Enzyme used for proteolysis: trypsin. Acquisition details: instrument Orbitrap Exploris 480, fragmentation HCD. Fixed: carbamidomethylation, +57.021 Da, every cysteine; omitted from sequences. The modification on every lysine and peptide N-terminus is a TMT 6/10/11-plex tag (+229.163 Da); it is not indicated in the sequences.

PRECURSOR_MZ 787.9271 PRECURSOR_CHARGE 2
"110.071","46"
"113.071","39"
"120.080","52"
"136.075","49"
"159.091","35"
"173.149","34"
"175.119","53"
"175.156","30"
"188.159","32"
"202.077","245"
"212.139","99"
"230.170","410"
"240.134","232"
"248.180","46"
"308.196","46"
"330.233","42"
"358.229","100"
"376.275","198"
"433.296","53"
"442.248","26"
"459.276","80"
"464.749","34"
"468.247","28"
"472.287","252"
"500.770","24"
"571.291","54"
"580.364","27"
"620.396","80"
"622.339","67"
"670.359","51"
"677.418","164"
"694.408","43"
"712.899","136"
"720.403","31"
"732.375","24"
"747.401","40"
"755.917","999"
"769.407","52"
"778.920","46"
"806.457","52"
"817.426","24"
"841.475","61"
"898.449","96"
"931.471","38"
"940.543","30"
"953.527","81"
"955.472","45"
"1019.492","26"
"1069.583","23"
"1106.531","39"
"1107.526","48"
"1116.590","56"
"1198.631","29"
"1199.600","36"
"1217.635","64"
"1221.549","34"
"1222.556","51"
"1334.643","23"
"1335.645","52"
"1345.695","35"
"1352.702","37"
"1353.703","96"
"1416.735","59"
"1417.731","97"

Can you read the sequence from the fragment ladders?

For the precursor at m/z 787.9271 in charge state 2+, the neutral mass is 1573.840 Da.

With water plus a proton (19.018) as the starting point, the y ladder from the C-terminus reads:
y1 376.275: +357.257 = K(+229.16)
y3 620.396: +244.121 = possibly F + P, or L/I + M
y4 677.418: +57.022 = G
y5 806.457: +129.039 = E
y6 953.527: +147.070 = F
y7 1116.590: +163.063 = Y
y8 1217.635: +101.045 = T
MH+ minus the last y ion: 357.21 = Q with the terminal +229.16

From a start of one proton (1.007), the b ions read from the N-terminal end:
b1 358.229: +357.222 = Q with the terminal +229.16
b2 459.276: +101.047 = T
b3 622.339: +163.063 = Y
b4 769.407: +147.068 = F
b5 898.449: +129.042 = E
b6 955.472: +57.023 = G
b8 1199.600: +244.128 = possibly F + P, or L/I + M
What is left from the last b ion to MH+ less water: 357.24 = K(+229.16)

Result: QTYFEG<gap 244.128>K, incomplete where a mass is shown.

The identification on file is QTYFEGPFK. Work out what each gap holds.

PF weighs 244.121, for the gap of 244.128.
Peptide mass: 1573.855 Da (calculated).

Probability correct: 90%
Interpreted peaks: 376.275 y1; 620.396 y3; 677.418 y4; 806.457 y5; 953.527 y6; 1116.590 y7; 1217.635 y8; 358.229 b1; 459.276 b2; 622.339 b3; 769.407 b4; 898.449 b5; 955.472 b6; 1199.600 b8; 442.248 b2-NH3; 330.233 a1; 120.080 imm F; 136.075 imm Y; 230.170 tag ion